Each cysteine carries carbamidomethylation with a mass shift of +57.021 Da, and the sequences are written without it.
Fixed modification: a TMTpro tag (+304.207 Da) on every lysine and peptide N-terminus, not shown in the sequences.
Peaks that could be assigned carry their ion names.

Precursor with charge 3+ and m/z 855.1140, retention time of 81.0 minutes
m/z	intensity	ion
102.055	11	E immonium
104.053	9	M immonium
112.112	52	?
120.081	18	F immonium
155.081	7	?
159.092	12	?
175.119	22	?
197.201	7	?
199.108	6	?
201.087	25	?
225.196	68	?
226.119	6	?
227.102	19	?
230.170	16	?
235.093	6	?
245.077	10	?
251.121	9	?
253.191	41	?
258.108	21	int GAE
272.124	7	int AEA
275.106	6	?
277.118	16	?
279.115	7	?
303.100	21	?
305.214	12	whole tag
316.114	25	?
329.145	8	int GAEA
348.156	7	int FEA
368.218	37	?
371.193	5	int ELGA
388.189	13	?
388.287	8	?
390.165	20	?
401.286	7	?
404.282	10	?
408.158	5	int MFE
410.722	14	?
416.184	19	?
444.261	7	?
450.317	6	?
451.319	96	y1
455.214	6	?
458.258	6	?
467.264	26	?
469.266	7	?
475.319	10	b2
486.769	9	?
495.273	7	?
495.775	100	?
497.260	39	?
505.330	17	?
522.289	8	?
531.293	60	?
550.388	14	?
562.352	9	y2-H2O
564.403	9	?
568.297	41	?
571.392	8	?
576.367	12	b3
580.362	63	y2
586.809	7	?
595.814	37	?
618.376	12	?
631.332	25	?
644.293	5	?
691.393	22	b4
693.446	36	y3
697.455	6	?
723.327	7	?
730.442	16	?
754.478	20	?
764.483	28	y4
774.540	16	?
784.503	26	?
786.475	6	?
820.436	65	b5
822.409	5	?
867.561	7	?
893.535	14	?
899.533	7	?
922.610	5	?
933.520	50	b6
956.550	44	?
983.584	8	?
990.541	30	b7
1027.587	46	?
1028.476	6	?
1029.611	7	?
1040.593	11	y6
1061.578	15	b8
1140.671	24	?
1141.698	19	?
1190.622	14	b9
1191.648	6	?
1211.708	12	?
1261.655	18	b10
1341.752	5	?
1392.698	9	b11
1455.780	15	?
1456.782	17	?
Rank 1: GLTDELGAEAMMFEALEK
Estimated confidence: 0.99
Not ruled out: none
Modifications: only the fixed ones; Share of listed intensity explained: 31%; Cleavages seen: 15 of 17; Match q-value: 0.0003; Measured neutral mass: 2562.320 Da

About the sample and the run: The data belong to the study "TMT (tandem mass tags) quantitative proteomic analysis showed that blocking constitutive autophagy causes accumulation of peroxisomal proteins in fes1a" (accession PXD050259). Sample origin: Arabidopsis thaliana. Sample details: material: seedlings; medium: MS solid medium. Proteins were proteolysed with trypsin. MS/MS on Q Exactive HF, fragmentation by HCD.